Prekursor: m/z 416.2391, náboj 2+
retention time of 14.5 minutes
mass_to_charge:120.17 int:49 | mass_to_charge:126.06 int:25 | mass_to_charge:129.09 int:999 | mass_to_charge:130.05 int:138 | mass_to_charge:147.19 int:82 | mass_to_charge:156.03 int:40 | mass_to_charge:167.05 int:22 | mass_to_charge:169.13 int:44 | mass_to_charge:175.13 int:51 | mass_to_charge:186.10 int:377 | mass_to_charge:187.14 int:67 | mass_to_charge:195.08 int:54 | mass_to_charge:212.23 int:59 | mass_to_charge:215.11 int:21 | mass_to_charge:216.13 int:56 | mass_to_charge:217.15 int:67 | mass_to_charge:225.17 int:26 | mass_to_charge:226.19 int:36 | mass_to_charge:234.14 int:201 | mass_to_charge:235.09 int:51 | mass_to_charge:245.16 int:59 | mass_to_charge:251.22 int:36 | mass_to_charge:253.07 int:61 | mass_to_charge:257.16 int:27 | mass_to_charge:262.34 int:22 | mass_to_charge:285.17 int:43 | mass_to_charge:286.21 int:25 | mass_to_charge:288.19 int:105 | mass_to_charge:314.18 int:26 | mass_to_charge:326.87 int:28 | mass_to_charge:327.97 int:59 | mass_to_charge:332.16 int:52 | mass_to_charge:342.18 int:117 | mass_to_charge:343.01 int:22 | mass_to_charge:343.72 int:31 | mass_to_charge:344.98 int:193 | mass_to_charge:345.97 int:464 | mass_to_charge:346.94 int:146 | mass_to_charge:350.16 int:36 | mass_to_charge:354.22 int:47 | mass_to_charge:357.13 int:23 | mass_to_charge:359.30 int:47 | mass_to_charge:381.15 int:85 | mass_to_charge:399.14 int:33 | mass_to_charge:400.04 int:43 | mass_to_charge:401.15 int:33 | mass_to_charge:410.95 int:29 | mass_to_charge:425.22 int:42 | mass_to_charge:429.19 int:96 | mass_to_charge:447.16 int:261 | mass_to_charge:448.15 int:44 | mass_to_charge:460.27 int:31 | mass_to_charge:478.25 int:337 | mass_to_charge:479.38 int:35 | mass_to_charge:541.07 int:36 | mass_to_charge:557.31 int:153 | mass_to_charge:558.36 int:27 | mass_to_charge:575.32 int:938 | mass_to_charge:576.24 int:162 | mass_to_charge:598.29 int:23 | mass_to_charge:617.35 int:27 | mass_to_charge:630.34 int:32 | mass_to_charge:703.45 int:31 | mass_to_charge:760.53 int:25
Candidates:
1. AGKPPFSK	very high
Mods: none
Bond coverage: 7 of 7
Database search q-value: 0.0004
Protein: Dystonin (DST, Q03001)
Location: 1466-1473
Species: Homo sapiens
Order taken from the database: none
Marked peaks:
y1	147.19
y2	234.14
y3	381.15
y4	478.25
y5	575.32
y5 2+	288.19
y6	703.45
y7	760.53
b2	129.09
b3	257.16
b4	354.22
b6	598.29
y2-H2O	216.13
y4-H2O	460.27
y5-H2O	557.31
F immonium	120.17
y4 isotope	479.38
y5 isotope	576.24

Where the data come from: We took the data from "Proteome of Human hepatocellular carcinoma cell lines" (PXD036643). Origin (species): Homo sapiens. Experimental condition: run type: fraction series; strain: HCCLM3; material: cultured cells; health: hepatocellular carcinoma; medium: DMEM with 10% fetal bovine serum; extract: whole-cell lysate tryptic peptides, high-pH reversed-phase fractionated; fraction: 4. The digest was prepared with trypsin. Instrument and fragmentation method: Q Exactive HF, HCD. Fragments were measured at unit resolution, so match them within 0.5 m/z.